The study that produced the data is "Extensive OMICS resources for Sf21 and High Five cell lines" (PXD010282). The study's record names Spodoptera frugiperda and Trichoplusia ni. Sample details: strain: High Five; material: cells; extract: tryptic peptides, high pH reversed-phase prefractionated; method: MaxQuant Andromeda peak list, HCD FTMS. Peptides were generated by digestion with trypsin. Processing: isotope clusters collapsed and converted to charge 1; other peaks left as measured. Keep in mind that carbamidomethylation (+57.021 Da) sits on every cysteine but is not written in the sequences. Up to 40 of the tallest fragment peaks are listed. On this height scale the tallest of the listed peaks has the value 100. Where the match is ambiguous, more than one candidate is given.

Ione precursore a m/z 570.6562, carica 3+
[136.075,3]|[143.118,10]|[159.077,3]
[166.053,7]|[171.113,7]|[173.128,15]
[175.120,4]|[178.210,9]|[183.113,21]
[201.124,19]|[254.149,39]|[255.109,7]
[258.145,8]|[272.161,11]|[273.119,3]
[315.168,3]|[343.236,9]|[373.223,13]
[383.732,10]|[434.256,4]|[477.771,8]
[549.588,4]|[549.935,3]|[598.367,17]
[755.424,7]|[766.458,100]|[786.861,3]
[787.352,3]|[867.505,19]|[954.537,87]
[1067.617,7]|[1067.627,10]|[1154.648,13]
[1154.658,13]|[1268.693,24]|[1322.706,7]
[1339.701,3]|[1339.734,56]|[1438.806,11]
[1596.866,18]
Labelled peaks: 766.458 (y7), 954.537 (y9), 1339.734 (y13), 254.149 (b3-18), 1268.693 (y12), 183.113 (b2-18), 201.124 (b2), 867.505 (y8), 1596.866 (y16), 598.367 (y5), 173.128 (a2), 373.223 (y3), 1154.648 (y11), 272.161 (b3), 1438.806 (y14), 383.732 (y7^2), 143.118 (int AV-28), 258.145 (int SAV), 477.771 (y9^2), 255.109 (int ANS-18), 1322.706 (y13-17), 171.113 (int AV), 1067.617 (y10), 755.424 (y15^2), 434.256 (y8^2), 175.120 (y1), 273.119 (int ANS), 315.168 (int NSI), 159.077 (int SA)
Ranking:
#1 LSAVANSISTPAPKPTR | 99%
Explained intensity: 89% | Cleavages seen: 13 of 16 | Protein match: Uncharacterized protein LOC113508393 isoform X1 (LOC113508393, A0A7E5X444) | Residues: 543-559 | Taxon: Trichoplusia ni | Stretches of unproven order: P11-A12, P13-K14, P15-T16